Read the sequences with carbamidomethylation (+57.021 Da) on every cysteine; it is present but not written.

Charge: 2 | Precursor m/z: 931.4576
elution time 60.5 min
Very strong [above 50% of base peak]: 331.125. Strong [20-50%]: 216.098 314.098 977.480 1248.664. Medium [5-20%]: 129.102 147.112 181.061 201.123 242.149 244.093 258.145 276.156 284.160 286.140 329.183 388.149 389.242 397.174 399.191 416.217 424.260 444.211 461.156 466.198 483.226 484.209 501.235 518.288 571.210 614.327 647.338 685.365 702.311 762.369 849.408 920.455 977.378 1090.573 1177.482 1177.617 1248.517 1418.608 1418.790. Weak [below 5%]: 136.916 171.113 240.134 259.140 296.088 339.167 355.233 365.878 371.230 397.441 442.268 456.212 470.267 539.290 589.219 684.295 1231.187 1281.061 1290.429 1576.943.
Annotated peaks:
y1-H2O	129.102
y1	147.112
b2	216.098
int GLA	242.149
y2-H2O	258.145
y2	276.156
int DIG	286.140
b3-NH3	314.098
int GLAS	329.183
b3	331.125
int IGLA	355.233
y3-H2O	371.230
y3	389.242
a4	416.217
b4	444.211
int SDEE	461.156
b5-H2O	483.226
b5-NH3	484.209
b5	501.235
y4	518.288
b6	614.327
y5	647.338
b7	685.365
y6	762.369
ID: SQDIGLASLGASDEEIEK 99%
Modified residues: none
Chemical formula: C77H128N20O33
Monoisotopic mass: 1860.8953 Da
Precursor mass error: +2.9 ppm
Share of listed intensity explained: 48%
Bonds covered: 12 of 17
Source protein: Tyrosine 3-monooxygenase (TH, P07101)
Location: 379-396
Neutral mass: 1860.901 Da

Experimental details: Organism(s): Homo sapiens. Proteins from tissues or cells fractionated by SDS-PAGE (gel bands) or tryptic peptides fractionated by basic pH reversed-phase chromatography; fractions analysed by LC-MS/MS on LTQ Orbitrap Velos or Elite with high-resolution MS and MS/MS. Recorded for this sample: clinical group: histologically normal; time: adult; material: adrenal gland; extract: SDS-PAGE gel protein fractionation; method: gel fractionation, LTQ Orbitrap Elite; fraction: 12. The fragments were produced by HCD.